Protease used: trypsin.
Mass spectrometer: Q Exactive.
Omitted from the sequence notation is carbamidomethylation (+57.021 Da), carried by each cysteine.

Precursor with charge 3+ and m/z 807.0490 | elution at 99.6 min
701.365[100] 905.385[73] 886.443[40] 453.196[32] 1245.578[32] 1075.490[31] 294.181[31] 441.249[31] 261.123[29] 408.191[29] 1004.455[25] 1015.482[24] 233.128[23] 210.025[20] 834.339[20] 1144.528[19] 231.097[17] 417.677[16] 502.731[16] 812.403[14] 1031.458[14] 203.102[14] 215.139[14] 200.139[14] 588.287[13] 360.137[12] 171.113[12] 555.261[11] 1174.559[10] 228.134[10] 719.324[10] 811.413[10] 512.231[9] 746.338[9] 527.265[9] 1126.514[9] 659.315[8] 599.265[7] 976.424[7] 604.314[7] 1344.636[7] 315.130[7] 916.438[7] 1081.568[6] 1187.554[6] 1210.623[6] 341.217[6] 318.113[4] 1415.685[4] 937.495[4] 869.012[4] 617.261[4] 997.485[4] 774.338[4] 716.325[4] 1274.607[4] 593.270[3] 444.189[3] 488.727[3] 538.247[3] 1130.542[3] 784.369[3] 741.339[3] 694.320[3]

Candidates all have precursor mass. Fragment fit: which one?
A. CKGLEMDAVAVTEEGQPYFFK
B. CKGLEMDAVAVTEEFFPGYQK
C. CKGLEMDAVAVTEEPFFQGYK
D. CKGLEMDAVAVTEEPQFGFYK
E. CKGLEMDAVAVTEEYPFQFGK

Result: A, CKGLEMDAVAVTEEGQPYFFK. Matched b and y ions: 22 for A, 18 for B, 18 for C, 18 for D and 18 for E.

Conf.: 99%
Peak annotations: int GL at 171.11 | int TE-CO at 203.10 | int TE at 231.10 | int PY-CO at 233.13 | int PY at 261.12 | y2 at 294.18 | int EGQ at 315.13 | int MDA at 318.11 | int AVAV at 341.22 | int TEE at 360.14 | int PYF at 408.19 | b7^2+ at 417.68 | y3 at 441.25 | b8-H2O^2+ at 444.19 | b8^2+ at 453.20 | b9^2+ at 502.73 | b10^2+ at 538.25 | int PYFF at 555.26 | b5 at 588.29 | y4 at 604.31 | b13-NH3^2+ at 694.32 | y5 at 701.37 | b6 at 719.32 | y6-NH3 at 812.40 | b7 at 834.34 | y7 at 886.44 | b8 at 905.39 | y16^2+ at 916.44 | y8-H2O at 997.49 | b9 at 1004.46 | y8 at 1015.48 | b10 at 1075.49 | y9-H2O at 1126.51 | y9 at 1144.53 | b11 at 1174.56 | y10 at 1245.58 | y11 at 1344.64 | y12 at 1415.69